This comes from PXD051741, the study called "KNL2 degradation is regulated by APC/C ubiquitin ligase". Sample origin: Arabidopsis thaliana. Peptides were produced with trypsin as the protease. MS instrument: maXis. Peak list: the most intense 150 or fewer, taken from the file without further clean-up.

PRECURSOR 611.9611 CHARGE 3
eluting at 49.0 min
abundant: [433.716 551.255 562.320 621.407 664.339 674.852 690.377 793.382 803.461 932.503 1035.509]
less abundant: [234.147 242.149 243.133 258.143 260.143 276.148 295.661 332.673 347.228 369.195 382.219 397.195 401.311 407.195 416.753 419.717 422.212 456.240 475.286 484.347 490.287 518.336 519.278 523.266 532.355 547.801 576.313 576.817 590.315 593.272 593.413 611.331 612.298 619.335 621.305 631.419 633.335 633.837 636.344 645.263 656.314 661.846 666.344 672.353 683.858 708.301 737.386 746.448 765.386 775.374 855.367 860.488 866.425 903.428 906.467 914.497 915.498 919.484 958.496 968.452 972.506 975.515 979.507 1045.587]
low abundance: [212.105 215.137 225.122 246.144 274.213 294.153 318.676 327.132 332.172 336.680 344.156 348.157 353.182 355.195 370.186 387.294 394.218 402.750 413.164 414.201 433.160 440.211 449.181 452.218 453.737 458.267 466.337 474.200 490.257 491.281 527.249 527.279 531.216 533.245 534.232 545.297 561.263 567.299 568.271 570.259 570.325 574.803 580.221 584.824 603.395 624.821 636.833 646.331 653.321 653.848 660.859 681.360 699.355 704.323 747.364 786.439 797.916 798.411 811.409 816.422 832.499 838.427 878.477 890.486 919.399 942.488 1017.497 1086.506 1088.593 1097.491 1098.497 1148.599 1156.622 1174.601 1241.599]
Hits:
- RPQHAFEIFDWMEK: very high, 99%
Mods: none
Precursor error: -2.9 ppm
Share of listed intensity explained: 20%
Cleavages seen: 9 of 13
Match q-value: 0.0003
Order not fixed by the main ion series: R1-Q3, M12-K14
Marked peaks: 258.143 y2-H2O | 260.143 b4++ | 295.661 b5++ | 369.195 b6++ | 382.219 b3 | 407.195 y3 | 433.716 b7++ | 490.257 b8++ | 491.281 a4 | 519.278 b4 | 562.320 a5 | 590.315 b5 | 593.272 y4 | 621.305 b10++ | 708.301 y5 | 737.386 b6 | 838.427 a7 | 855.367 y6 | 866.425 b7 | 968.452 y7 | 979.507 b8 | 1097.491 y8 | 1098.497 y8 13C | 1241.599 b10